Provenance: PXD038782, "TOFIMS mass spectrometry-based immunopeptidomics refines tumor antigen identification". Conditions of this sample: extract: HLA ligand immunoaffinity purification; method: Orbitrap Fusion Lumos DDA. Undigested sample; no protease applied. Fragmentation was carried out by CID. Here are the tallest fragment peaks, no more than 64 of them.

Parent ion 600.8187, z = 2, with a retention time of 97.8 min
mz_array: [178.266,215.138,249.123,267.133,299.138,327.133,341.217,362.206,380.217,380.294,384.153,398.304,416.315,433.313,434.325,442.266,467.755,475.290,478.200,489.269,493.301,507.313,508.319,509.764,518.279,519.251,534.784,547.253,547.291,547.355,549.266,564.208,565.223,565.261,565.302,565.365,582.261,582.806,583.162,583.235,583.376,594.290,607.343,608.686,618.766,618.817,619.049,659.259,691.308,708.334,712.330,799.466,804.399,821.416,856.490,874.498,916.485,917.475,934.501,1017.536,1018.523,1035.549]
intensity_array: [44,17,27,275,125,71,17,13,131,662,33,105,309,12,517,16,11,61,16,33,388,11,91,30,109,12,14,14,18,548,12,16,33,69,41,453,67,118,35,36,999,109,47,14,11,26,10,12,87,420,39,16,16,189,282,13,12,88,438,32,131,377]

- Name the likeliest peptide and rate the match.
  {"YYGPLNLLTF": "99%"}

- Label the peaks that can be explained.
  {"internal LT": 215.138, "y2-H2O": 249.123, "y2": 267.133, "a2": 299.138, "b2": 327.133, "internal LNL": 341.217, "y3-H2O": 362.206, "y3": 380.217, "b3": 384.153, "internal NLLT": 442.266, "y4-H2O": 475.290, "y4": 493.301, "b5": 594.290, "y5": 607.343, "b6-NH3": 691.308, "b6": 708.334, "y7-H2O": 799.466, "b7": 821.416, "y8-H2O": 856.490, "y8": 874.498, "b8-H2O": 916.485, "b8-NH3": 917.475, "b8": 934.501, "b9-H2O": 1017.536, "b9-NH3": 1018.523, "b9": 1035.549}